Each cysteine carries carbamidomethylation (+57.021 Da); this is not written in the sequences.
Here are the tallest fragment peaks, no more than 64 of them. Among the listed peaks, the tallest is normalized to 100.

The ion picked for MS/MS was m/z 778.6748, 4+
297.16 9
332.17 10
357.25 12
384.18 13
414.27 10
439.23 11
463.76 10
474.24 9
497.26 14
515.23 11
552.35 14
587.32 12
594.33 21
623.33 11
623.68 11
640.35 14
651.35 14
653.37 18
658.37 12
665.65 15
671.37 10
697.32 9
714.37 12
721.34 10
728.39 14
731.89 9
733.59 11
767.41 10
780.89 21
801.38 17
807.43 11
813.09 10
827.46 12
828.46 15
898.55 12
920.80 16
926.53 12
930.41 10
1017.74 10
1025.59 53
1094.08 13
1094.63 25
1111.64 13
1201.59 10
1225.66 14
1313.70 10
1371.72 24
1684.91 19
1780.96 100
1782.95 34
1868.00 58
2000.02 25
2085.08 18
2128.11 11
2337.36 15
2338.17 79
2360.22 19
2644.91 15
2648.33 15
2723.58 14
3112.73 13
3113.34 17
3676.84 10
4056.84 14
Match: ISALQSAGVVVSMSPAQLGTTIYKEFEKR via the M+1 peak - 0.90
Formula: C138H228N36O43S; Calculated mass: 3109.6482 Da; Matched intensity: 36%; Protein: Succinate--CoA ligase [ADP/GDP-forming] subunit alpha, mitochondrial (SUCLG1, P53597); Position in protein: 315-343; Neutral mass: 3110.670 Da (M+1 peak)
Matched peaks: 1371.72 = y11, 1780.96 = y15, 594.33 = y15 3+, 1868.00 = y16 +S, 623.33 = y16 3+, 671.37 = b7, 728.39 = b8 +G, 827.46 = b9 +V, 926.53 = b10 +V, 1025.59 = b11 +V, 653.37 = b7-H2O, 1094.63 = b12-H2O, 1225.66 = b13-H2O, 1313.70 = b14-NH3, 297.16 = int PAQ, 828.46 = b9 M+1

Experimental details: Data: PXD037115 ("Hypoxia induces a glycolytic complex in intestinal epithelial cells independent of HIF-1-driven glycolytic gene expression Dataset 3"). The sample analysed here came from Homo sapiens. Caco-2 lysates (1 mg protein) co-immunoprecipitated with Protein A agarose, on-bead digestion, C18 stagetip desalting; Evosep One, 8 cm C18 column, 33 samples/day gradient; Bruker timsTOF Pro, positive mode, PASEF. The sample: strain: Caco-2; material: cells. The peptides result from digestion with trypsin. Fragment peaks have been charge-reduced to 1+ wherever their charge could be determined.